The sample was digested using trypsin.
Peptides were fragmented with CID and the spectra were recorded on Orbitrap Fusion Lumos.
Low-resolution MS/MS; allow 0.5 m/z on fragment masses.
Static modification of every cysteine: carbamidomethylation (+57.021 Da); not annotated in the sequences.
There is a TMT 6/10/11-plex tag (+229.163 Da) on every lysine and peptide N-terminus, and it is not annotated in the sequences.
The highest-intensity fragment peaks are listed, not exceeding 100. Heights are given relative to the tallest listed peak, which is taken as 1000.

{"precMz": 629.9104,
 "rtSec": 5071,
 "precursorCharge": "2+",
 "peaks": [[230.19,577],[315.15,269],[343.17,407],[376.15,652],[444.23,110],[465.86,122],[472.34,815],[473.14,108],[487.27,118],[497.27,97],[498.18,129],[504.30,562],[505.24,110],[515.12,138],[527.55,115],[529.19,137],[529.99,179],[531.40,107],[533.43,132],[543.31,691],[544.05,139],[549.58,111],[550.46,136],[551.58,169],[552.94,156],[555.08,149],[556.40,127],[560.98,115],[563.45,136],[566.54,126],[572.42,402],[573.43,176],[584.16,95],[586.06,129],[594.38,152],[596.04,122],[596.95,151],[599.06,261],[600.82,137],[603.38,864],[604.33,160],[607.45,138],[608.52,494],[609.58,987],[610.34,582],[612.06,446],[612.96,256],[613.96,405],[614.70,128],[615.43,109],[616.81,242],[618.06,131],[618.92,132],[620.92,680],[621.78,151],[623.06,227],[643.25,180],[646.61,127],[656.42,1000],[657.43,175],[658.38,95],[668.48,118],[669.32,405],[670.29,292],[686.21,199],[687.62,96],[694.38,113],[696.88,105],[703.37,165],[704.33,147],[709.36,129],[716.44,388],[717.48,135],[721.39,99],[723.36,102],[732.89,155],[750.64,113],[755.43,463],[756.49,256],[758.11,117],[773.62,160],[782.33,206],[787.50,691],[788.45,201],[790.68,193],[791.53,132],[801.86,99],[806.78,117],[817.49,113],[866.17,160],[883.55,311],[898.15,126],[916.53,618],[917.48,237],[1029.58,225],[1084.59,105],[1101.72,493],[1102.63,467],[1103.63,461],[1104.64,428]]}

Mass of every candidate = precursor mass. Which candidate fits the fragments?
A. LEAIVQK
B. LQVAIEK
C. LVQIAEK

Best fit: A
Number of matched b and y ions: 12 for A, 7 for B and 6 for C.

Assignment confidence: very high, 99%
Marked peaks: 315.15 [a1], 343.17 [b1], 376.15 [y1], 444.23 [a2], 472.34 [b2], 473.14 [b2+i], 487.27 [y2-17], 504.30 [y2], 505.24 [y2+i], 543.31 [b3], 603.38 [y3], 604.33 [y3+i], 620.92 [prec-18^2], 656.42 [b4], 657.43 [b4+i], 716.44 [y4], 717.48 [y4+i], 755.43 [b5], 756.49 [b5+i], 787.50 [y5], 788.45 [y5+i], 883.55 [b6], 916.53 [y6], 917.48 [y6+i]